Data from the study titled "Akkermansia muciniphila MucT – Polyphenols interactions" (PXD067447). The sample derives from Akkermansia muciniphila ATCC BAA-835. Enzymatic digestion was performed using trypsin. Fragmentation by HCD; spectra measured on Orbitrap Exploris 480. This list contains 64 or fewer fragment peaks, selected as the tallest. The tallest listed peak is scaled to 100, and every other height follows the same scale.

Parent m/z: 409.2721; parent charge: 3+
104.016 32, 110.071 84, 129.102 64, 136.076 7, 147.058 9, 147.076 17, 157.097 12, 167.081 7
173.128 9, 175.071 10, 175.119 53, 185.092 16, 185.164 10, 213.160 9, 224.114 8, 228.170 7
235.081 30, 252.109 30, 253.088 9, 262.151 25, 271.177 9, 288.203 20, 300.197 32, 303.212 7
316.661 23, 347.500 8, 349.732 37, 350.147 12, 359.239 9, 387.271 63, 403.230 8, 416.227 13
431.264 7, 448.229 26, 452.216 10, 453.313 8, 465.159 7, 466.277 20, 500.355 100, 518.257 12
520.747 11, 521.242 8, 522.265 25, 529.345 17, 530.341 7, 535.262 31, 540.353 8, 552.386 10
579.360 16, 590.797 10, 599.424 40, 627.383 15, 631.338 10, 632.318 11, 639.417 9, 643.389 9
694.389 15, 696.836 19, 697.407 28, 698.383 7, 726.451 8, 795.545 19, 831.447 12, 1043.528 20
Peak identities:
* 175.119 = y1
* 288.203 = y2
* 387.271 = y3
* 500.355 = y4
* 599.424 = y5
* 795.545 = y7
* 175.071 = b2
* 431.264 = b4
* 627.383 = b6
* 726.451 = b7
* 271.177 = y2-NH3
* 147.076 = a2
Assignment: SSKKPVVLVIR - 99%
Modified residues: none
Error: +2.2 ppm
Observed mass: 1224.794 Da
Order taken from the database: P5-V6
Further peaks fit a co-eluting peptide: VNHPSLPDHPDHDLYKR, charge 5, m/z 408.81; its peaks: y2 303.212, b4 448.229, y3 466.277, b5 535.262, y4 579.360, y5 694.389, y6 831.447, y8 1043.528